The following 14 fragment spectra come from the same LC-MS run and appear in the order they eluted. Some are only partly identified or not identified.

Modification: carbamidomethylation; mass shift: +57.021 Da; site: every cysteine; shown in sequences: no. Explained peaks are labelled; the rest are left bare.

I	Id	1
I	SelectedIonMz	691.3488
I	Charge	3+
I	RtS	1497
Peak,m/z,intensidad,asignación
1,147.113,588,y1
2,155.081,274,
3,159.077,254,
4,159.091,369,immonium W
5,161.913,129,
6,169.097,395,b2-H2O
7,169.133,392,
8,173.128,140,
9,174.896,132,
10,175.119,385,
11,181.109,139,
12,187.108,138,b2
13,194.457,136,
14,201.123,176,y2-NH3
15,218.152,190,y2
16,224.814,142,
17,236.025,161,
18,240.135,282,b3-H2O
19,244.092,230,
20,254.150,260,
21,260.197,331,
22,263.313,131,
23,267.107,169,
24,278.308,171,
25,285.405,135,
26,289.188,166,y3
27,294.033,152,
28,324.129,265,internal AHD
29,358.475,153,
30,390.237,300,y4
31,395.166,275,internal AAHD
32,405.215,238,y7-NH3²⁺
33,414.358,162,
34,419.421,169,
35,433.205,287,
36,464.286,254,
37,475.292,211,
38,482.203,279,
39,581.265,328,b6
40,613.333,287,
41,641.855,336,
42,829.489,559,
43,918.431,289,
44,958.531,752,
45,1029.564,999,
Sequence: VSAAHDALGASHEHWLTAAK (0.90)
Monoisotopic mass: 2071.0235 Da; Protein: Arginine biosynthesis bifunctional protein ArgJ, mitochondrial (MMYC01_207976, A0A175VVU7); Residues: 178-197; Order not shown by the fragments: V1-S2, A3-D6, A7-L16

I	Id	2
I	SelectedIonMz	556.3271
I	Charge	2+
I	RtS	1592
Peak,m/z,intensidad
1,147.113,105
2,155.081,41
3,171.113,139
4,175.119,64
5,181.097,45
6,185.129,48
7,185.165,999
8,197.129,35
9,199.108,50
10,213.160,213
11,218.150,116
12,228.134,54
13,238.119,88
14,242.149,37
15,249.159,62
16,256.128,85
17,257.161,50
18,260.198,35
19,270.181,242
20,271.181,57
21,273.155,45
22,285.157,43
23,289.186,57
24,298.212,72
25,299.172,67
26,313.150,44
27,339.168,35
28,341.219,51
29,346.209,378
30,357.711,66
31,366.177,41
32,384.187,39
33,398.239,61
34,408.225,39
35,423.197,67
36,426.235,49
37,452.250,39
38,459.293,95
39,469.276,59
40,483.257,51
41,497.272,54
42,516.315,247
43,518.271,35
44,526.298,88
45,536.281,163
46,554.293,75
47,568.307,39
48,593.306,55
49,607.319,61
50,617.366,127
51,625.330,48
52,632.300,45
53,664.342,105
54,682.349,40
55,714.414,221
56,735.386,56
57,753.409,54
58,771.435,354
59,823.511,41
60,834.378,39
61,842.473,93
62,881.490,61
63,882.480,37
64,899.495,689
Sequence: unassigned

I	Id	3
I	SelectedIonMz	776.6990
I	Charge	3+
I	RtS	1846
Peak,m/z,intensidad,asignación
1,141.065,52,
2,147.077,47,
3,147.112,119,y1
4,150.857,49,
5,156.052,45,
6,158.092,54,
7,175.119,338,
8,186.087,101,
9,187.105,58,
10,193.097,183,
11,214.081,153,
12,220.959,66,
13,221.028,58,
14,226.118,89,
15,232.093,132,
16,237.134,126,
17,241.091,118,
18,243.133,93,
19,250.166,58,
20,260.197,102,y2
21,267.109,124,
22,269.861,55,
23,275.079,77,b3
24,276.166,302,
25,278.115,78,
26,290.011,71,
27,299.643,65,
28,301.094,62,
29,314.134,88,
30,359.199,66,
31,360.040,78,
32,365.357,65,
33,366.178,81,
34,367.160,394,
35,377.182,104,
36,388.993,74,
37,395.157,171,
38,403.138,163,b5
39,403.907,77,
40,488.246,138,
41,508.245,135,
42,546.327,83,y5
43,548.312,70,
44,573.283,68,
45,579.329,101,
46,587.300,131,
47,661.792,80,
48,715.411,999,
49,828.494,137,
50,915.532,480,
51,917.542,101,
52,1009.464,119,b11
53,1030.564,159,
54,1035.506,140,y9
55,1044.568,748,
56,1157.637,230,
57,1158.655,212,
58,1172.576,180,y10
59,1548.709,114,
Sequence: GGCGAVVHEAAFHCTDLGTQIK (0.90)
Monoisotopic mass: 2327.0787 Da; Protein: 3-hydroxyanthranilate 3,4-dioxygenase (BNA1, A0A175WEE8); Residues: 146-167; Order not shown by the fragments: G1-C3, G4-A5, V6-A11, C14-L17, G18-Q20
Likely interfering peptide: SSGYIESLPSEVKR (2+), giving 175.119 y1 | 232.093 b3 | 395.157 b4 | 715.411 y6 | 828.494 y7 | 1044.568 y9

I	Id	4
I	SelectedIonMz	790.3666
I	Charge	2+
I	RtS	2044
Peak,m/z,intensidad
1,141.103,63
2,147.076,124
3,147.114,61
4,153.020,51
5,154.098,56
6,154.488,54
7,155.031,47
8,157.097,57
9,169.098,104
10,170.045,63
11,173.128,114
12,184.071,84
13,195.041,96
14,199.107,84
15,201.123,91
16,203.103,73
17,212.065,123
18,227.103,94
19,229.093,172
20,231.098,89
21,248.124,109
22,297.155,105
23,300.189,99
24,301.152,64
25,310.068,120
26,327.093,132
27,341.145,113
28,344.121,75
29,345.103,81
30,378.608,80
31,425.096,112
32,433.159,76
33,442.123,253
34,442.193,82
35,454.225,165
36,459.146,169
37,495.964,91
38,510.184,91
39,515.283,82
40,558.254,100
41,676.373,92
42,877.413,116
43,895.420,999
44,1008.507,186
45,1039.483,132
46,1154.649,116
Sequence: unknown

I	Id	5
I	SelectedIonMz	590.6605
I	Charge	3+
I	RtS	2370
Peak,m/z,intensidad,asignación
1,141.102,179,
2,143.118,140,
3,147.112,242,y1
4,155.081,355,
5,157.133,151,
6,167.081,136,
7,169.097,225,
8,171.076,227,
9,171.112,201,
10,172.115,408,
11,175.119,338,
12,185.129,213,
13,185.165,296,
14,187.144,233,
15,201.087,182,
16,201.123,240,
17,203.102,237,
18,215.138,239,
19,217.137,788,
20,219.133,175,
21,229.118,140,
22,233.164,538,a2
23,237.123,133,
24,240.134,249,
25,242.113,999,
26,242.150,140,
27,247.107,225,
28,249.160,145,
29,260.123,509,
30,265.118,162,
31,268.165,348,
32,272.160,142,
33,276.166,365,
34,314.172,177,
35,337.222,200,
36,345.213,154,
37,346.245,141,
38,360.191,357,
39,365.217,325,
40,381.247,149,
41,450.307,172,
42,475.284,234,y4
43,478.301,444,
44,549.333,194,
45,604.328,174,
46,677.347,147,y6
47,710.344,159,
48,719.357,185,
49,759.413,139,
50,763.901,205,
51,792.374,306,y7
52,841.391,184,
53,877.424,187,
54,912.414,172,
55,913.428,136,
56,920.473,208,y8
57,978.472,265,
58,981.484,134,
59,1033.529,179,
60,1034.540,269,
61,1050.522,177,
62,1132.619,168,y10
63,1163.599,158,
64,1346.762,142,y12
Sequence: FLYTLVLKDSDKAEK (0.80) / none of these (0.20)

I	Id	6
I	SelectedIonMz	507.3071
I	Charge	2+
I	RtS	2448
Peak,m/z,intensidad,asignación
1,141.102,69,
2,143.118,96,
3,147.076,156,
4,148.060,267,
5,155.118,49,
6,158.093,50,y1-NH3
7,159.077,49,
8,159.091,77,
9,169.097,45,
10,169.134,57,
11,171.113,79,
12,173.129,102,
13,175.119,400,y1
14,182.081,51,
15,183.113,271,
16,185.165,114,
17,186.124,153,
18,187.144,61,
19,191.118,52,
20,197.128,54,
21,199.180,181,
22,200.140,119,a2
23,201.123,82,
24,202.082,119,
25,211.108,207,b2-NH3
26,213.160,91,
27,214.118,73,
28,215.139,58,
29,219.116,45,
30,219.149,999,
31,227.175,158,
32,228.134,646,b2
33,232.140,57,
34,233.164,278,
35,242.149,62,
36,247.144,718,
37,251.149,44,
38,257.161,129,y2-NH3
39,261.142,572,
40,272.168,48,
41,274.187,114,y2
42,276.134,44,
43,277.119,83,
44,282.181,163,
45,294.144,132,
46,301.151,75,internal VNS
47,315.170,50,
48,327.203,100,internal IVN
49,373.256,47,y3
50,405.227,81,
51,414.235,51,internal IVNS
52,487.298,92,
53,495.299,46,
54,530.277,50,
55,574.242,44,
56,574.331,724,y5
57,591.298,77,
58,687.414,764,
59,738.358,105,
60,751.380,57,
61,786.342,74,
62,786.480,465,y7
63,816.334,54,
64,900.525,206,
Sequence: VQIVNSVVR (0.45) / VQVINSVVR (0.30) / none of these (0.25)

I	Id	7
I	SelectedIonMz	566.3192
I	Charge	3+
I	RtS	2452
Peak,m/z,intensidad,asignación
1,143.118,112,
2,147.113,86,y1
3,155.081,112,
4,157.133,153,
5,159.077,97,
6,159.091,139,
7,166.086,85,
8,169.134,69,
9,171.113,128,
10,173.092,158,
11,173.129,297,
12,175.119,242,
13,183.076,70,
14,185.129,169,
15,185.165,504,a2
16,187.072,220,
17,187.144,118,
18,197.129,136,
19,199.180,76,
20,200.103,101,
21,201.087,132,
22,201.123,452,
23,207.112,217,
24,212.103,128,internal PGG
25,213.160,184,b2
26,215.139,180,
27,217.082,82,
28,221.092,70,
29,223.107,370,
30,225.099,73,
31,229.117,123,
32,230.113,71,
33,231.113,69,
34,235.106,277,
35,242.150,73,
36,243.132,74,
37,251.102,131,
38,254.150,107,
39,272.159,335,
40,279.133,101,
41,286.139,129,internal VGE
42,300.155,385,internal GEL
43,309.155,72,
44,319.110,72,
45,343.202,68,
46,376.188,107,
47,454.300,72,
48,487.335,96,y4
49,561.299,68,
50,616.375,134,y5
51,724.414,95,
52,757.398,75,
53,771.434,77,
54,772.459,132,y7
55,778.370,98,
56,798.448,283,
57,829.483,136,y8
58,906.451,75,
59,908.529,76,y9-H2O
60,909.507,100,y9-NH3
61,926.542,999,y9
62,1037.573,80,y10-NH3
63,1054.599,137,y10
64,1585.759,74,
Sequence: IVGELMQPGGVEALRK (0.99)
Monoisotopic mass: 1695.9342 Da; Protein: Squalene monooxygenase (MMYC01_203602, A0A175W9A7); Residues: 60-75; Order not shown by the fragments: I1-V2, G3-M6, G10-V11, A13-R15

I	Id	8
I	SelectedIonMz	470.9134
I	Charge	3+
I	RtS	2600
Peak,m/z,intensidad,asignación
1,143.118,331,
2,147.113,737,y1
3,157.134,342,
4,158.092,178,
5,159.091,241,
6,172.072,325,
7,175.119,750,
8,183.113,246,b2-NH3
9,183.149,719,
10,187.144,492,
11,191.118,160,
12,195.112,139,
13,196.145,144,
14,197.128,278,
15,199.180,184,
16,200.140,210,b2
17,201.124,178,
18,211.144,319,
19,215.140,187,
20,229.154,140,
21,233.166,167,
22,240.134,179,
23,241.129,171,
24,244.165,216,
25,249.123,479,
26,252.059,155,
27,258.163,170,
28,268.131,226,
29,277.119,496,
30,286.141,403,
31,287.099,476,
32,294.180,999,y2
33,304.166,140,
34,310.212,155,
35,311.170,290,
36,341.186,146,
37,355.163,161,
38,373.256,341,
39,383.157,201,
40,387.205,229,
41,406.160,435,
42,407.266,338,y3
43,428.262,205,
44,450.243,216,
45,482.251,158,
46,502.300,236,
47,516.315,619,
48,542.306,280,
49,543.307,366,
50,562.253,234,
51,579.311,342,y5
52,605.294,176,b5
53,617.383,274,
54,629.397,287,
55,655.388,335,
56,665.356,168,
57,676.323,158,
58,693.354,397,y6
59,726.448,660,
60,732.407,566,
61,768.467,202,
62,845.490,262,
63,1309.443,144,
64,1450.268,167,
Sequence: AKFEELNGDLFK (0.98)
Monoisotopic mass: 1409.7191 Da; Protein: Endoplasmic reticulum chaperone BiP (MMYC01_200047, A0A150ASS0); Residues: 334-345; Order not shown by the fragments: A1-K2, F3-E5, G8-D9

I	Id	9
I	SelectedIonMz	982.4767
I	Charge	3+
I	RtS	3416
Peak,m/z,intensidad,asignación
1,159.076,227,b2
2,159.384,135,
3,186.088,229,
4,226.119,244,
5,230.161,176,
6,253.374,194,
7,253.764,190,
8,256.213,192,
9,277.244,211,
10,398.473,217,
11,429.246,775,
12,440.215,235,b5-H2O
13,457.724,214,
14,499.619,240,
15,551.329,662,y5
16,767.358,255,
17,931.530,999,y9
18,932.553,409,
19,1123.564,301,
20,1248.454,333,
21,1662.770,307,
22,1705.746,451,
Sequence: SAELGVPIPQTSDDTLDCDPPSVPHVAK (0.60) / none of these (0.40)

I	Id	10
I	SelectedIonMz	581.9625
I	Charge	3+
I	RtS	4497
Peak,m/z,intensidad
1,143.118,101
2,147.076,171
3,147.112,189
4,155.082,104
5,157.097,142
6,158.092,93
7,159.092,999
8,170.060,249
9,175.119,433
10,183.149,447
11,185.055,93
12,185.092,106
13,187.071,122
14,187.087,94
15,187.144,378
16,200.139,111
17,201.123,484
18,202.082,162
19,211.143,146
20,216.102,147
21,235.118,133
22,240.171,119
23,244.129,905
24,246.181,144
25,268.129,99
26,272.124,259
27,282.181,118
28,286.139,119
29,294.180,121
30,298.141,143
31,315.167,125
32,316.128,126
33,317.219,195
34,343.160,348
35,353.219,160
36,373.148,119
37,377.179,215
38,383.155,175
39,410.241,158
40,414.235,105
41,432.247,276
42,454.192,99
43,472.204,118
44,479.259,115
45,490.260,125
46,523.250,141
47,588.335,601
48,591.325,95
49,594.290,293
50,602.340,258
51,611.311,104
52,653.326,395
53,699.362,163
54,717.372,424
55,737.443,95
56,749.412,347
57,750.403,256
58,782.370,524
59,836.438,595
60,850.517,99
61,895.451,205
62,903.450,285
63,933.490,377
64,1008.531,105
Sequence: no peptide assigned

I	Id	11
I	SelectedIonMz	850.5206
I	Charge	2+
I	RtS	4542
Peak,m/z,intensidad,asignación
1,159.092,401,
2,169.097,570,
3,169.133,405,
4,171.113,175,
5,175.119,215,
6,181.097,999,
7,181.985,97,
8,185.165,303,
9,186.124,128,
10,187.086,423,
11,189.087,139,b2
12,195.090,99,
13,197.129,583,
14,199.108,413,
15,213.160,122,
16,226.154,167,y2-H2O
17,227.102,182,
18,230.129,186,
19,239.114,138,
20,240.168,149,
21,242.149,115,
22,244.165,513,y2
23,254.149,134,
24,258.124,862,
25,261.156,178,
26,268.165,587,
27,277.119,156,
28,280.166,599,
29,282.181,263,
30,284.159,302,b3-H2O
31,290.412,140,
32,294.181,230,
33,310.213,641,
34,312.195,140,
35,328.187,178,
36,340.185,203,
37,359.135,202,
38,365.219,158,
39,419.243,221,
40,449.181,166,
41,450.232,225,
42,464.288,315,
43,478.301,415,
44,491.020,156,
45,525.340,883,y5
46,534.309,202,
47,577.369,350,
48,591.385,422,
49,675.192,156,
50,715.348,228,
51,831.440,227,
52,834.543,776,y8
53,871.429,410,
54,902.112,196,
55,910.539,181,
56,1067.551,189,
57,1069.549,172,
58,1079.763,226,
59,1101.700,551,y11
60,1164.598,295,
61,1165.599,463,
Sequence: STLPTVPAVPVIPALPK (0.85) / none of these (0.15)
Monoisotopic mass: 1699.0284 Da; Protein: Ubiquitin carboxyl-terminal hydrolase (MMYC01_201138, A0A175WDR2); Residues: 360-376; Order not shown by the fragments: S1-T2, L3-V6, P7-V9, P10-I12, P13-L15, P16-K17

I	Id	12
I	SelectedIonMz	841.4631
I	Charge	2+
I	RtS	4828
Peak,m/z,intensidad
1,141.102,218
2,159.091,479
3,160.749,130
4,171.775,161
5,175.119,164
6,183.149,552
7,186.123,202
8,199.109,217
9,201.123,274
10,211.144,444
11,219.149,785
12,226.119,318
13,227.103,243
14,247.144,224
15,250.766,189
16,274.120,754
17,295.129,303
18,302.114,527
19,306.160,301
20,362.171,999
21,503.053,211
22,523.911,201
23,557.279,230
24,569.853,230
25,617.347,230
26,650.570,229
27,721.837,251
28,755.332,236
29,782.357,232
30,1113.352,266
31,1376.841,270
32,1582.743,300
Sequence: not identified

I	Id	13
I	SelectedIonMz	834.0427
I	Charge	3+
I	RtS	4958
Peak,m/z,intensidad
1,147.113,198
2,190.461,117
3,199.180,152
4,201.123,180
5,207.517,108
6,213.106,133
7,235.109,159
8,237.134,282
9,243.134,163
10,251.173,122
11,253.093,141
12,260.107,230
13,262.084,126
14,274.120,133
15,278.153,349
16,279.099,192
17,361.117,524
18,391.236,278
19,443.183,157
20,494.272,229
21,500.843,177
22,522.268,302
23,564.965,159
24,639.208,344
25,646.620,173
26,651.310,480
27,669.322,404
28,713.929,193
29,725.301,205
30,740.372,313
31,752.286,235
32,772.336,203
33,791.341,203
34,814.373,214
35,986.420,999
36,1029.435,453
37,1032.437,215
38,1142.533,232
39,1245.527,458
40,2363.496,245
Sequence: no peptide assigned

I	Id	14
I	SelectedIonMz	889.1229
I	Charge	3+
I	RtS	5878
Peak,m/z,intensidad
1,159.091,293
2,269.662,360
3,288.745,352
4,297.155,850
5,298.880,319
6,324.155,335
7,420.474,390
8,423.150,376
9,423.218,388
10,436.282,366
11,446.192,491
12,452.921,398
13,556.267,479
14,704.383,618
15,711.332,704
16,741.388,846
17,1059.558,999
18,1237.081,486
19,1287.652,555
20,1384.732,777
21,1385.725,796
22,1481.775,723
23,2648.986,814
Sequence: none found

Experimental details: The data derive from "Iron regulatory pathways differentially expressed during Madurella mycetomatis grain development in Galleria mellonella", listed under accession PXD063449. The sample material stems from Madurella mycetomatis. Experimental condition: strain: MM55; material: mycelia; treatment: iron limitation; time: 7 days; medium: iron-deplete yeast nitrogen base with glucose and glutamine, pH 6.5; extract: SDS lysate, FASP tryptic digest. Proteins were cut into peptides with trypsin. Mass spectrometer: Q Exactive. Fragmentation method: HCD.